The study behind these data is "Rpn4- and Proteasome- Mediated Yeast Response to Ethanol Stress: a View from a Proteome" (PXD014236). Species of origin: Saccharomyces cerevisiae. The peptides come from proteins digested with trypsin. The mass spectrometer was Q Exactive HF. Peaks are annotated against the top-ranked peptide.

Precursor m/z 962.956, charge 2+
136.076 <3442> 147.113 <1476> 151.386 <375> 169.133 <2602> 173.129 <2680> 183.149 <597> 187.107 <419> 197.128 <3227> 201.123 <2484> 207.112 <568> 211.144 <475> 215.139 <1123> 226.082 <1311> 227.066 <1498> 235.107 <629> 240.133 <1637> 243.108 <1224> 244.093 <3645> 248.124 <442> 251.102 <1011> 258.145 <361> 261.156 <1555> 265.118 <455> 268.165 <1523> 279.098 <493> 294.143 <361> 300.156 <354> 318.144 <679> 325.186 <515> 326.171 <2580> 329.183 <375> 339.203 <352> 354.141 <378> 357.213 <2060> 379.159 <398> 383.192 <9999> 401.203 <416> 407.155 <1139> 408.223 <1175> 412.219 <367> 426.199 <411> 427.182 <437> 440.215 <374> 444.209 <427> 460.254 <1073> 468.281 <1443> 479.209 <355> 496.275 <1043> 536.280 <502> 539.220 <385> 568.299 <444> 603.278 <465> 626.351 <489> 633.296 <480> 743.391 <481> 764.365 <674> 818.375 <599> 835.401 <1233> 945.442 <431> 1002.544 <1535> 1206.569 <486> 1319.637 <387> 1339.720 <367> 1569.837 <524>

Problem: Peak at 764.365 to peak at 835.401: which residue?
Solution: Observed 71.036, residue mass 71.037, matched to alanine (A).

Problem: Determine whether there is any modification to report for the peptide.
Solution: No, none.

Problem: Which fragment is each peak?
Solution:
  147.113 y1 +K
  261.156 y2 +N
  408.223 y3 +F
  536.280 y4 +Q
  764.365 y6 +NN
  835.401 y7 +A
  603.278 y10++ +NQQ
  201.123 b2 +SL
  329.183 b3 +Q
  444.209 b4 +D
  633.296 y5-NH3
  818.375 y7-NH3
  426.199 b4-H2O
  427.182 b4-NH3
  945.442 b8-NH3
  173.129 a2
  407.155 internal QDY
  136.076 immonium Y

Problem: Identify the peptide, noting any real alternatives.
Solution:
  SLQDYLNQQANNQFNK (0.99)

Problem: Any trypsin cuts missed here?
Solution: None.

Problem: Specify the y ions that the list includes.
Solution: y1, y2, y3, y4, y6, y7 and y10.

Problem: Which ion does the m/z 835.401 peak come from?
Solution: m/z 835.401: y7, the last 7 residues (ANNQFNK), charge 1+.